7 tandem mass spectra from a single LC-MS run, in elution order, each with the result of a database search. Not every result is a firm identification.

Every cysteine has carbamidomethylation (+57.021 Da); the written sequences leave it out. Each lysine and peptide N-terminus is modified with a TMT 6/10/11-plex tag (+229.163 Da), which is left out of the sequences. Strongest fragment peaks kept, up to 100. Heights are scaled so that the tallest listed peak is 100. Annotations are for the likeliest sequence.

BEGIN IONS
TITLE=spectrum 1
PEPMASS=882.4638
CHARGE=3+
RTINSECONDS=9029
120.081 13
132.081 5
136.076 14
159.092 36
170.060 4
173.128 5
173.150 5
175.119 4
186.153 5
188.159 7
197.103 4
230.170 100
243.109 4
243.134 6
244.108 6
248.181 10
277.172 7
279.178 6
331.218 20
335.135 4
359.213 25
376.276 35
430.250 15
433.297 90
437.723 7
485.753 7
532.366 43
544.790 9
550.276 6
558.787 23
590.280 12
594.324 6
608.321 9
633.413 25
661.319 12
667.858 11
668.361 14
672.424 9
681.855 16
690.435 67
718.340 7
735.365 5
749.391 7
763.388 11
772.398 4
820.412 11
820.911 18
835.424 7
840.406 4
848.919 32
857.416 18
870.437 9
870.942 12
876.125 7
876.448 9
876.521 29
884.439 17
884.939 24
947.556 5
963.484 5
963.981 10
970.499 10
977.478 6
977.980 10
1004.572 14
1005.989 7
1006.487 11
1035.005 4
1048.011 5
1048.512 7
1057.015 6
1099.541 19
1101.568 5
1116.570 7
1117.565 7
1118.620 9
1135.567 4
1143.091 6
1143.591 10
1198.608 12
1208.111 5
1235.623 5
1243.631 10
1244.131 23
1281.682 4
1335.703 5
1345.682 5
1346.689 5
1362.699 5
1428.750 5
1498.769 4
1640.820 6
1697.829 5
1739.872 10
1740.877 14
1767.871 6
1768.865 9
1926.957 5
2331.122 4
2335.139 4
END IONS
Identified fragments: 376.276 y1 +K | 433.297 y2 +G | 532.366 y3 +V | 633.413 y4 +T | 690.435 y5 +G | 876.521 y6 +W | 947.556 y7 +A | 1004.572 y8 +G | 1118.620 y9 +N | 1281.682 y10 +Y | 1428.750 y11 +F | 1143.091 y19++ | 359.213 b1 +E | 430.250 b2 +A | 590.280 b3 +C | 661.319 b4 +A | 718.340 b5 +G | 437.723 b6++ +R | 1116.570 b8 +LE | 558.787 b8++ | 608.321 b9++ +V | 1362.699 b10 +F | 681.855 b10++ | 763.388 b11++ +Y | 820.412 b12++ +N | 848.919 b13++ +G | 1767.871 b14 +A | 884.439 b14++ | 977.478 b15++ +W | 1005.989 b16++ +G | 672.424 y5-H2O | 857.416 b6-NH3 | 970.499 b7-NH3 | 485.753 b7-NH3++ | 1099.541 b8-NH3 | 550.276 b8-NH3++ | 1198.608 b9-NH3 | 1345.682 b10-NH3 | 840.406 b13-NH3++ | 331.218 a1 | 1739.872 a14 | 876.125 prec-NH3+++ | 243.109 internal-NGA | 243.134 internal-LE | 244.108 internal-WG | 335.135 internal-YNG | 120.081 immonium F | 136.076 immonium Y | 159.092 immonium W | 230.170 intact tag | 820.911 b12++ 13C | 884.939 b14++ 13C | 977.980 b15++ 13C | 1006.487 b16++ 13C | 1117.565 b8 13C | 1143.591 y19++ 13C | 1346.689 b10-NH3 13C | 1740.877 a14 13C | 1768.865 b14 13C
Suggested sequence: EACAGRLEVFYNGAWGTVGK as its M+2 isotope
Estimated probability: 99%
Molecular formula: C113[13C]8H185N29[15N]2O33S
Intensity explained: 78%
From protein: Scavenger receptor cysteine-rich type 1 protein M130 (CD163, Q86VB7)

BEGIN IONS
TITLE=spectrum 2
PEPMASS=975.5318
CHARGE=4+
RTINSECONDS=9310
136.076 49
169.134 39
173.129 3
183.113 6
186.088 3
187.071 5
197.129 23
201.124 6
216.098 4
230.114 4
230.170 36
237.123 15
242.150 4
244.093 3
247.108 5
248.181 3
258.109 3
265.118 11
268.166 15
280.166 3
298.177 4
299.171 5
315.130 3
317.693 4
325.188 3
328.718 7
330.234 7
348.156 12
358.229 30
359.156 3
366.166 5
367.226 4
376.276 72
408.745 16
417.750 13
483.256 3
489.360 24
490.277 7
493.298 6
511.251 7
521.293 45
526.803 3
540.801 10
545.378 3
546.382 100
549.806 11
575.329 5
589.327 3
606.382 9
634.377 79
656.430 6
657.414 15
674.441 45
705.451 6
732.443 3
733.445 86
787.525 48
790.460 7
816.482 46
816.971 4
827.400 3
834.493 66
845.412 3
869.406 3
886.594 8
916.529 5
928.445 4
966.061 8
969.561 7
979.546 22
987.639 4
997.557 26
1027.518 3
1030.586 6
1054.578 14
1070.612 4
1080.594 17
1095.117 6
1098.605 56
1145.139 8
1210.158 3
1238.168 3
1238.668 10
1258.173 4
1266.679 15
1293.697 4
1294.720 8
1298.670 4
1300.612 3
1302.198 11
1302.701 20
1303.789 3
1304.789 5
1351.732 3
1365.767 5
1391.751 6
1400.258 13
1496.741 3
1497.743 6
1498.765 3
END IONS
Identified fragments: 376.276 y1 +K | 489.360 y2 +L | 546.382 y3 +G | 674.441 y4 +Q | 787.525 y5 +L | 886.594 y6 +V | 987.639 y7 +T | 1303.789 y10 +TTN | 916.529 y15++ | 966.061 y16++ +V | 1030.586 y17++ +E | 1145.139 y19++ +TQ | 1238.168 y21++ +GE | 1266.679 y22++ +G | 1302.198 y23++ +A | 1351.732 y24++ +V | 1400.258 y25++ +P | 358.229 b1 +Q | 521.293 b2 +Y | 634.377 b3 +L | 733.445 b4 +V | 834.493 b5 +T | 997.557 b6 +Y | 1098.605 b7 +T | 1294.720 b9 +PV | 1365.767 b10 +A | 656.430 y4-H2O | 657.414 y4-NH3 | 1258.173 y22-NH3++ | 1391.751 y25-NH3++ | 979.546 b6-H2O | 1080.594 b7-H2O | 1497.743 b26-NH3++ | 330.234 a1 | 493.298 a2 | 606.382 a3 | 705.451 a4 | 969.561 a6 | 1070.612 a7 | 169.134 internal-PV-CO | 173.129 internal-VT-CO | 183.113 internal-VT-H2O | 186.088 internal-QG | 187.071 internal-GE | 197.129 internal-PV | 201.124 internal-VT | 216.098 internal-TN | 230.114 internal-TQ | 237.123 internal-TY-CO | 242.150 internal-LQ | 244.093 internal-GGE | 247.108 internal-TY-H2O | 258.109 internal-QE | 265.118 internal-TY | 268.166 internal-PVA | 280.166 internal-TPV-H2O | 298.177 internal-TPV | 299.171 internal-LQG | 315.130 internal-AGGE | 325.188 internal-PVAG | 348.156 internal-TYT-H2O | 359.156 internal-ETQ | 366.166 internal-TYT | 511.251 internal-PVAGGE | 136.076 immonium Y | 230.170 intact tag | 1238.668 y21++ 13C | 1302.701 y23++ 13C | 1304.789 y10 13C
Suggested sequence: QYLVTYTPVAGGETQEVTVRGDTTNTVLQGLK as its M+2 isotope
Estimated probability: 99%
Molecular formula: C166[13C]8H284N42[15N]2O56
Intensity explained: 85%
From protein: Collagen alpha-1(XII) chain (COL12A1, Q99715)

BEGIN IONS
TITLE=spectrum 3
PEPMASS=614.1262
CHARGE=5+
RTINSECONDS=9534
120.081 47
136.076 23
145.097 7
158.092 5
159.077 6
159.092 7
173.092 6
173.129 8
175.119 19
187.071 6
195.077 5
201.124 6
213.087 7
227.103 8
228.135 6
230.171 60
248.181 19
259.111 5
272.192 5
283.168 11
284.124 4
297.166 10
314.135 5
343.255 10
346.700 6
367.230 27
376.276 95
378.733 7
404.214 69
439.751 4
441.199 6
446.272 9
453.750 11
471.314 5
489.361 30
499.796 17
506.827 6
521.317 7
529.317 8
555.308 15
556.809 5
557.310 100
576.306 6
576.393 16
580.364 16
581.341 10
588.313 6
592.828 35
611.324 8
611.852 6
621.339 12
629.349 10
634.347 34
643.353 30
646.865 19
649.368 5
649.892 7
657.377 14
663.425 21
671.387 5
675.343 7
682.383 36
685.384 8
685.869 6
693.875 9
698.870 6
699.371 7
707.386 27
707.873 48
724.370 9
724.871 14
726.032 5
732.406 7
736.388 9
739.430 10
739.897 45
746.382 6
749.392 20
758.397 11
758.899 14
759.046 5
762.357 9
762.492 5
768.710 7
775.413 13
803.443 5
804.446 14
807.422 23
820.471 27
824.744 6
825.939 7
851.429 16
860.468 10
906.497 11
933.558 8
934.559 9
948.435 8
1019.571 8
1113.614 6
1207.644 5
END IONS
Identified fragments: 376.276 y1 +K | 489.361 y2 +L | 576.393 y3 +S | 663.425 y4 +S | 762.492 y5 +V | 446.272 y6++ +E | 581.341 y8++ +NR | 646.865 y9++ +M | 682.383 y10++ +A | 739.897 y11++ +D | 775.413 y12++ +A | 825.939 y13++ +T | 343.255 b1 +L | 471.314 b2 +Q | 378.733 b4++ +RE | 499.796 b6++ +LE | 1113.614 b7 +D | 557.310 b7++ | 592.828 b8++ +A | 643.353 b9++ +T | 707.873 b10++ +E | 758.397 b11++ +T | 851.429 b13++ +AD | 739.430 b4-NH3 | 634.347 b9-H2O++ | 698.870 b10-H2O++ | 749.392 b11-H2O++ | 145.097 internal-AT-CO | 159.077 internal-DA-CO | 173.092 internal-AT | 173.129 internal-SL-CO | 187.071 internal-DA | 201.124 internal-SL | 230.171 intact tag | 699.371 b10-H2O++ 13C | 758.899 b11++ 13C
Suggested sequence: LQRELEDATETADAMNREVSSLK as its M+2 isotope
Estimated probability: 99%
Molecular formula: C122[13C]8H220N34[15N]2O46S
Intensity explained: 52%
From protein: Myosin-9 (MYH9, P35579)

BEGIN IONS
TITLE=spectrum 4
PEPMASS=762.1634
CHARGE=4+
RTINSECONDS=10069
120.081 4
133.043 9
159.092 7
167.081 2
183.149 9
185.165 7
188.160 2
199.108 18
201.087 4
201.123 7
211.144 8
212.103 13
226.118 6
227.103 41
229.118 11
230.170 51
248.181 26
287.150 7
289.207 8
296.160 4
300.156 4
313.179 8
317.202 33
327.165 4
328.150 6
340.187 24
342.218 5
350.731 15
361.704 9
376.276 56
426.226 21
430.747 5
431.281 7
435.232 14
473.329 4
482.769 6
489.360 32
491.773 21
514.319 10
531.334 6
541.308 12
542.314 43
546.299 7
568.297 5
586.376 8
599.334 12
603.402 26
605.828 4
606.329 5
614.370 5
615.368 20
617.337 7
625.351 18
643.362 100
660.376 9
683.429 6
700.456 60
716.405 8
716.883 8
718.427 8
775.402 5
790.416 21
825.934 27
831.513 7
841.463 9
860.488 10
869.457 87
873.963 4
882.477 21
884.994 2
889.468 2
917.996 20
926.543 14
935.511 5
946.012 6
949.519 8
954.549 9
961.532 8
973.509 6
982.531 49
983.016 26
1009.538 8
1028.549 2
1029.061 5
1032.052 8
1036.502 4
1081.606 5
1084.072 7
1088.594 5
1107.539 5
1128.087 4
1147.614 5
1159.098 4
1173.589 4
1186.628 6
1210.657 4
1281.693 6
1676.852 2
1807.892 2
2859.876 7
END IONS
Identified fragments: 376.276 y1 +K | 489.360 y2 +L | 603.402 y3 +N | 700.456 y4 +P | 350.731 y4++ | 860.488 y5 +C | 430.747 y5++ | 961.532 y6 +T | 1147.614 y7 +W | 716.883 y9++ +RE | 790.416 y10++ +F | 825.934 y11++ +A | 882.477 y12++ +L | 917.996 y13++ +A | 1032.052 y15++ +VE | 1088.594 y16++ +L | 317.202 b1 +S | 542.314 b3 +PQ | 643.362 b4 +T | 869.457 b6 +PE | 1081.606 b8 +LV | 1210.657 b9 +E | 1281.693 b10 +A | 884.994 b14++ | 949.519 b15++ +E | 586.376 y3-NH3 | 683.429 y4-NH3 | 342.218 y4-NH3++ | 873.963 y12-NH3++ | 973.509 y14-H2O++ | 625.351 b4-H2O | 1084.072 b17-H2O++ | 289.207 a1 | 514.319 a3 | 615.368 a4 | 841.463 a6 | 199.108 internal-TP | 201.087 internal-EA | 201.123 internal-VE-CO | 212.103 internal-PN | 226.118 internal-PQ | 227.103 internal-PE | 229.118 internal-VE | 300.156 internal-VEA | 327.165 internal-PQT | 328.150 internal-TPE | 340.187 internal-PEL | 568.297 internal-PELVE | 120.081 immonium F | 133.043 immonium C(cam) | 159.092 immonium W | 230.170 intact tag
Suggested sequence: SPQTPELVEALAFREWTCPNLK as its M+1 isotope
Estimated probability: 99%
Molecular formula: C132[13C]8H220N32[15N]2O39S
Intensity explained: 69%
From protein: Constitutive coactivator of PPAR-gamma-like protein 1 (FAM120A, Q9NZB2)

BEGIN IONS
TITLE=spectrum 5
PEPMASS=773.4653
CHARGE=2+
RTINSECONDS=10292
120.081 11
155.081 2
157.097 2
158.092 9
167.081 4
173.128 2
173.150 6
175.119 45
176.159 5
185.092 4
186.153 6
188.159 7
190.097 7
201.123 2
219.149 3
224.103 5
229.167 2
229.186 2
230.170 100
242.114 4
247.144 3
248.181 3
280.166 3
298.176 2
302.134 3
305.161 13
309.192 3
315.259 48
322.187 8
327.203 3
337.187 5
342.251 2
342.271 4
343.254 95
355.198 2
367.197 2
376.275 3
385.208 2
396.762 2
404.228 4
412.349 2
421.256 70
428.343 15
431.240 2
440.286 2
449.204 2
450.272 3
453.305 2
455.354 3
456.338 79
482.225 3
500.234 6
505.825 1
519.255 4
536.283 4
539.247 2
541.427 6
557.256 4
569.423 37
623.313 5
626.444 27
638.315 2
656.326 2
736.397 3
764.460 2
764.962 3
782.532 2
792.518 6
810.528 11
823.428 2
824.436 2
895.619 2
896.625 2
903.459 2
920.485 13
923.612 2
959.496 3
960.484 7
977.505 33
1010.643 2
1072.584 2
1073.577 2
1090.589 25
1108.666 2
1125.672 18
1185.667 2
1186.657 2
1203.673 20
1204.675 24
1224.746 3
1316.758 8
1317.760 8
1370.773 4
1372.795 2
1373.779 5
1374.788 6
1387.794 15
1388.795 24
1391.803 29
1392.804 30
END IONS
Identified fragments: 175.119 y1 +R | 322.187 y2 +F | 421.256 y3 +V | 536.283 y4 +D | 623.313 y5 +S | 736.397 y6 +I | 823.428 y7 +S | 920.485 y8 +P | 977.505 y9 +G | 1090.589 y10 +L | 1203.673 y11 +L | 343.254 b1 +L | 456.338 b2 +L | 569.423 b3 +L | 626.444 b4 +G | 810.528 b6 +PS | 923.612 b7 +I | 1010.643 b8 +S | 1125.672 b9 +D | 1224.746 b10 +V | 158.092 y1-NH3 | 305.161 y2-NH3 | 404.228 y3-NH3 | 519.255 y4-NH3 | 903.459 y8-NH3 | 959.496 y9-H2O | 960.484 y9-NH3 | 1072.584 y10-H2O | 1185.667 y11-H2O | 792.518 b6-H2O | 315.259 a1 | 428.343 a2 | 541.427 a3 | 782.532 a6 | 895.619 a7 | 764.460 prec-H2O++ | 155.081 internal-GP | 157.097 internal-PS-CO | 167.081 internal-PS-H2O | 173.128 internal-SI-CO | 185.092 internal-PS | 201.123 internal-SI | 219.149 internal-VF-CO | 224.103 internal-GPS-H2O | 242.114 internal-GPS | 247.144 internal-VF | 280.166 internal-PSI-H2O | 298.176 internal-PSI | 302.134 internal-SDV | 355.198 internal-LGPS | 385.208 internal-PSIS | 449.204 internal-SDVF | 500.234 internal-PSISD | 120.081 immonium F | 230.170 intact tag | 824.436 y7 13C | 896.625 a7 13C | 1204.675 y11 13C
Suggested sequence: LLLGPSISDVFR
Estimated probability: 99%
Molecular formula: C69[13C]4H121N16[15N]O19
Intensity explained: 78%
From protein: Neutral alpha-glucosidase AB (GANAB, Q14697)
Peptide ends: one end was not made by the enzyme

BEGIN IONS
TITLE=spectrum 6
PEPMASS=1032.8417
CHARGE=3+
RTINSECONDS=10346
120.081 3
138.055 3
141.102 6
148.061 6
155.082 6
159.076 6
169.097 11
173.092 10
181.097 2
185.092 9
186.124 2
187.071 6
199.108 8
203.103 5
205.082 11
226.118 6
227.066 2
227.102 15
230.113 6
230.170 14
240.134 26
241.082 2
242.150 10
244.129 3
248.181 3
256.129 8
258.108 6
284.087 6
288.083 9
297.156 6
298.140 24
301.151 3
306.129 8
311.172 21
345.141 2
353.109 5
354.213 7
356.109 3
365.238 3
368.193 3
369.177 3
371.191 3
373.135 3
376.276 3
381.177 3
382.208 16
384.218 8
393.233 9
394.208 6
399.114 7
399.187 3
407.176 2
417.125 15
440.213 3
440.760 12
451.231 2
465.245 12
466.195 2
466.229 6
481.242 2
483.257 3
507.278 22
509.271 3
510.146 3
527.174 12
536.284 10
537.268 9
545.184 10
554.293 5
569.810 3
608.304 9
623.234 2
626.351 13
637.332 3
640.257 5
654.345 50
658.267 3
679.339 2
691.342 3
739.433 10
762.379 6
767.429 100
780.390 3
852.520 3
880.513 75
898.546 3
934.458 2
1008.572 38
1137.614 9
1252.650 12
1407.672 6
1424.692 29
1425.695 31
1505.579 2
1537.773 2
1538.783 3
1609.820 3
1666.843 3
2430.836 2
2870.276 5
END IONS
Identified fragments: 148.061 y1 +E | 205.082 y2 +G | 306.129 y3 +T | 407.176 y4 +T | 393.233 b1 +Y | 507.278 b2 +N | 654.345 b3 +F | 767.429 b4 +L | 880.513 b5 +L | 1008.572 b6 +Q | 1137.614 b7 +E | 1252.650 b8 +D | 1424.692 b10 +GD | 1537.773 b11 +L | 187.071 y2-H2O | 1407.672 b10-NH3 | 365.238 a1 | 626.351 a3 | 739.433 a4 | 852.520 a5 | 141.102 internal-AP-CO | 155.082 internal-AT-H2O | 159.076 internal-TG | 169.097 internal-AP | 173.092 internal-AT | 181.097 internal-TP-H2O | 185.092 internal-TT-H2O | 199.108 internal-TP | 203.103 internal-TT | 226.118 internal-AAT-H2O | 227.102 internal-PE | 230.113 internal-GAT | 240.134 internal-APA | 242.150 internal-LQ | 244.129 internal-AAT | 258.108 internal-QE | 288.083 internal-DGD | 298.140 internal-PEA | 301.151 internal-AGAT | 311.172 internal-APAA | 369.177 internal-EAPA | 371.191 internal-LQE | 373.135 internal-QED | 382.208 internal-PAAAA | 399.187 internal-ATPE | 417.125 internal-EDGD | 466.229 internal-PEAPA | 483.257 internal-PAAAAT | 537.268 internal-PEAPAA | 120.081 immonium F | 230.170 intact tag | 1425.695 b10 13C | 1538.783 b11 13C
Suggested sequence: YNFLLQEDGDLAGATPEAPAAAATATTGE as its M+2 isotope
Estimated probability: 99%
Molecular formula: C132[13C]4H209N32[15N]O49
Intensity explained: 77%
From protein: Zinc finger CCCH domain-containing protein 7B (ZC3H7B, Q9UGR2)

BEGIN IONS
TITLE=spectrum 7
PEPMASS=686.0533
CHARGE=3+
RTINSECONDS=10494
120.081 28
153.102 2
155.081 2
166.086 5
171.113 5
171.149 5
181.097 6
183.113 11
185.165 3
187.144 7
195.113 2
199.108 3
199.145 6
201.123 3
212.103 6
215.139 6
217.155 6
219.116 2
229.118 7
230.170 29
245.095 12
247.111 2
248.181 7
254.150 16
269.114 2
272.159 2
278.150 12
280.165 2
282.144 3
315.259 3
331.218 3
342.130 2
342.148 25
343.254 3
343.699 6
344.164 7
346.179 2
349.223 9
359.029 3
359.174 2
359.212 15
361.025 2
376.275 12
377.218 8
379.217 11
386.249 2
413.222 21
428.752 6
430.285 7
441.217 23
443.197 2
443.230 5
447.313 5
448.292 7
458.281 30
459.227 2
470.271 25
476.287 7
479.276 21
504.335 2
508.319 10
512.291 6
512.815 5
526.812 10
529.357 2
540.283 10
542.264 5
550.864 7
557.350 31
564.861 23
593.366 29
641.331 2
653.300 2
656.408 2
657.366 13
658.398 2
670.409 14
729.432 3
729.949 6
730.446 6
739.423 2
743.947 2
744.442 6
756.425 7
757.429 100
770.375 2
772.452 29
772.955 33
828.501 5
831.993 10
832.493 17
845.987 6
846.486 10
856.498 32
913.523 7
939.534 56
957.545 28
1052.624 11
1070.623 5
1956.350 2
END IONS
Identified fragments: 217.155 y2 +VV | 657.366 y6 | 359.212 b1 +E | 458.281 b2 +V | 557.350 b3 +V | 757.429 b5 +EA | 856.498 b6 +V | 957.545 b7 +T | 1070.623 b8 +I | 199.145 y2-H2O | 593.366 y6-CH4SO | 739.423 b5-H2O | 939.534 b7-H2O | 1052.624 b8-H2O | 331.218 a1 | 430.285 a2 | 529.357 a3 | 729.432 a5 | 828.501 a6 | 254.150 internal-AVT-H2O | 272.159 internal-AVT | 342.148 internal-PPM(+15.99) | 344.164 internal-PM(+15.99)V | 346.179 internal-M(+15.99)VV | 441.217 internal-PPM(+15.99)V | 443.197 internal-TPPM(+15.99) | 443.230 internal-PM(+15.99)VV | 540.283 internal-PPM(+15.99)VV | 230.170 intact tag
Suggested sequence: EVVEAVTIVETPPM(+15.99)VVV
Estimated probability: 70%
Other candidates: EVVEAVTIVETPP(+15.99)MVVV (confidence 15%); EVVEAVTIVETP(+15.99)PMVVV (confidence 15%)
The fragments leave the site open.
From protein: Large ribosomal subunit protein uL3 (RPL3, P39023)

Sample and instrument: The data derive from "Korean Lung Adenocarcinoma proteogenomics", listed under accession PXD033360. Organism of origin: Homo sapiens. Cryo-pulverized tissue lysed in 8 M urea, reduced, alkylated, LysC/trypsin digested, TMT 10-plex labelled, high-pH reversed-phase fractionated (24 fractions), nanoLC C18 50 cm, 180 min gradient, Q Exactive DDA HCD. Proteolysis: trypsin. Fragmentation: HCD; instrument: Q Exactive.